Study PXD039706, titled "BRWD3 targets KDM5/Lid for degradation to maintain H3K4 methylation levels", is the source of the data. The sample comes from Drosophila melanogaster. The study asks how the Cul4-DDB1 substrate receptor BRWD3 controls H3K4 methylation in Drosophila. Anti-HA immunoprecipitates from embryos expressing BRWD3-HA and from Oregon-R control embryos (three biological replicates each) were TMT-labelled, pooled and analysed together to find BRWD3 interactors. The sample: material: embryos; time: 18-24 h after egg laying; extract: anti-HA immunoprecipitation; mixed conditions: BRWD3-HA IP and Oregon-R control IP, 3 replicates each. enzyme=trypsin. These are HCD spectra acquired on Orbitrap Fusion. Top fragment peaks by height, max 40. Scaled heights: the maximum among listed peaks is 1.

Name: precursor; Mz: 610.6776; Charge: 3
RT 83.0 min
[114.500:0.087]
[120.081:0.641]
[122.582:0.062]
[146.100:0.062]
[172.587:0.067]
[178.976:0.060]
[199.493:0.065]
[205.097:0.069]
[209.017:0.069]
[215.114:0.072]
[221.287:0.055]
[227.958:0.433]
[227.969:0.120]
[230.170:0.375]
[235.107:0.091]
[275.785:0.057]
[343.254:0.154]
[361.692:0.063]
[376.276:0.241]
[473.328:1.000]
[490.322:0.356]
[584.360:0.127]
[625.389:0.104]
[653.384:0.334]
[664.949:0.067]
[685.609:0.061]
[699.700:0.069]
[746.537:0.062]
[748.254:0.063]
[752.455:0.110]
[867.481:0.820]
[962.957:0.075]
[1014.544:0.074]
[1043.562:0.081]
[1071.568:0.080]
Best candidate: (+229.16)-LFYVDFGGTQPK(+229.16) (0.99)
Molecular formula: C82[13C]8H134N16[15N]2O22
Theoretical neutral mass: 1829.0129 Da
Precursor error: -1.1 ppm
Backbone bonds with an ion: 9 of 11
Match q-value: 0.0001
Order not fixed by the main ion series: G8-Q10
Ion assignments:
120.08	imm F
205.10	FG internal
230.17	cleaved tag
343.25	b1+
376.28	y1+
473.33	y2+
490.32	b2+
584.36	y3-NH3+
625.39	a3+
653.38	b3+
752.46	b4+
867.48	b5+
1014.54	b6+
1071.57	b7+